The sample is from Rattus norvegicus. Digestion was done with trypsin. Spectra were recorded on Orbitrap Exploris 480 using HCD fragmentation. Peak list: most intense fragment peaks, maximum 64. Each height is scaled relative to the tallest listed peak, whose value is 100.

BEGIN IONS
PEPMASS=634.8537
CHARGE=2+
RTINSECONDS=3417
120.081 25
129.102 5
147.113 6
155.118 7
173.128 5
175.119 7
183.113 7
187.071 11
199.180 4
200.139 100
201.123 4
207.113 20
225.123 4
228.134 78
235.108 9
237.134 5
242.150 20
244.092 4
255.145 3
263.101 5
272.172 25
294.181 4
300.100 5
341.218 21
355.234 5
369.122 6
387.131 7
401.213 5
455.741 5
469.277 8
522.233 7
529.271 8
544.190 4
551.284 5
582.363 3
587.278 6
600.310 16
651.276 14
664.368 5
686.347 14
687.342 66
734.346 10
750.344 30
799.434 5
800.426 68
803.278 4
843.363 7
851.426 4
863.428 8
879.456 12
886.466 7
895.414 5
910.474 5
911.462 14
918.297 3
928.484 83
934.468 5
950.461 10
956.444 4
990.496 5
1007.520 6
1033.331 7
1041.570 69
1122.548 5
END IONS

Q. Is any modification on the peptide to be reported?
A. None.

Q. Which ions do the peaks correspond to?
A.
175.119 → y1
272.172 → y2
401.213 → y3
529.271 → y4
600.310 → y5
687.342 → y6
800.426 → y7
928.484 → y8
1041.570 → y9
228.134 → b2
341.218 → b3
469.277 → b4
582.363 → b5
255.145 → y2-NH3
910.474 → y8-H2O
911.462 → y8-NH3
455.741 → y8-H2O^2+
200.139 → a2
173.128 → internal-LS-CO
183.113 → internal-LS-H2O
201.123 → internal-LS
242.150 → internal-IQ
355.234 → internal-IIQ

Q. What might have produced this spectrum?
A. NIIQLSAQEPR
Match probability: 0.99
Likely interfering peptide: FDQSQIQEFK/2 at m/z 635.31, with y1 147.113, b2 263.101, y2 294.181, y4 551.284, y5 664.368, y7 879.456, y8 1007.520, y9 1122.548